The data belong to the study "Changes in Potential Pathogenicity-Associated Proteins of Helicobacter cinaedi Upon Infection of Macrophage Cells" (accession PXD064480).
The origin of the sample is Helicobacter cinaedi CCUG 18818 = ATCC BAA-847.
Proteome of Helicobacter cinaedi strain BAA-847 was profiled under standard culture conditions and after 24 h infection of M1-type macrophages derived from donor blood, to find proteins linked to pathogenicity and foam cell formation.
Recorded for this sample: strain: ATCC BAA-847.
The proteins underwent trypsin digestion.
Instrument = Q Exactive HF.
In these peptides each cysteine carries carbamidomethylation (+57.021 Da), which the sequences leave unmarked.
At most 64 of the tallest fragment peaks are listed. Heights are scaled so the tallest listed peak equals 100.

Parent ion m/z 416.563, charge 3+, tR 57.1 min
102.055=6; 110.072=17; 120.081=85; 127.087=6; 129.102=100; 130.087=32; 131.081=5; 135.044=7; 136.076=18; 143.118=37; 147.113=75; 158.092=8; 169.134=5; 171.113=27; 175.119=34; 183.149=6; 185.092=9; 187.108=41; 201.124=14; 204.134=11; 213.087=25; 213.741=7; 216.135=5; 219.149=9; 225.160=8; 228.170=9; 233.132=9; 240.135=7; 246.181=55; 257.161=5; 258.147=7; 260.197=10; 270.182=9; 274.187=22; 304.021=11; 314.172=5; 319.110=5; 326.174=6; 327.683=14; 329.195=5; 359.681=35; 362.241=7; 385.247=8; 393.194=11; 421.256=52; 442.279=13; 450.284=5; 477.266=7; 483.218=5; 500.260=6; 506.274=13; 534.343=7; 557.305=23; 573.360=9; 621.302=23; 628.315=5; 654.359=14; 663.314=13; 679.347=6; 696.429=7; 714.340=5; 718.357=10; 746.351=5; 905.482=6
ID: DVKEQNIFVR [almost certain]
PTMs: none | Matched intensity: 26% | Bonds covered: 5 of 9 | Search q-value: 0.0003 | Protein match: Multifunctional fusion protein (rpoB, A0ABN0B7Z4) | Position in protein: 119-128 | Observed mass: 1246.667 Da | Residues whose order the peaks leave open: D1-K3, E4-N6
Peak identities: y1 = 175.119; y2 = 274.187; y3 = 421.256; y4 = 534.343; y7 = 905.482; b6 = 714.340; y1-17 = 158.092; y2-17 = 257.161; b3-17 = 326.174; a2 = 187.108; immonium E = 102.055; immonium F = 120.081